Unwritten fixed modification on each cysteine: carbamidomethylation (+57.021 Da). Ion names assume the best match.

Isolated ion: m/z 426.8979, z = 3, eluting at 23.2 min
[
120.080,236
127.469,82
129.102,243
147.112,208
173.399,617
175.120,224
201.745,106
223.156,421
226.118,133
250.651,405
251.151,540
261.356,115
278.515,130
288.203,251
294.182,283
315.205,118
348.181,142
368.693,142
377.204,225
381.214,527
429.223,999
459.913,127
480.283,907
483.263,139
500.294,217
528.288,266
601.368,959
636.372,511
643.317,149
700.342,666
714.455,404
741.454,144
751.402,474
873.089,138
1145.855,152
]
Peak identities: 147.112: y1; 294.182: y2; 381.214: y3; 480.283: y4; 636.372: y6; 751.402: y7; 429.223: b4; 528.288: b5; 643.317: b6; 700.342: b7; 129.102: y1-H2O; 500.294: a5; 120.080: imm F
Ranking:
#1 GRTNVDGVVSFK (99%)
Explained intensity: 50% | Cleavages seen: 8 of 11 | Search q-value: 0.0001 | Source protein: Glycosyltransferase RgtA/B/C/D-like domain-containing protein (FEAC_29130, A0A0D8FQC8) | Protein positions: 712-723 | Protein's organism: Ferrimicrobium acidiphilum | Observed mass: 1277.672 Da | Residues the ladder does not order: G1-N4

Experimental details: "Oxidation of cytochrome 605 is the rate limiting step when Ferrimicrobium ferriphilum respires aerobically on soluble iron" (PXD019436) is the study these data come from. Taxon: Ferrimicrobium acidiphilum DSM 19497. Sample conditions: run type: fraction series; strain: DSM 19497; material: cells; fraction: basic reverse phase fraction 09. enzyme=trypsin. Note that the data were acquired on Orbitrap Fusion with HCD fragmentation.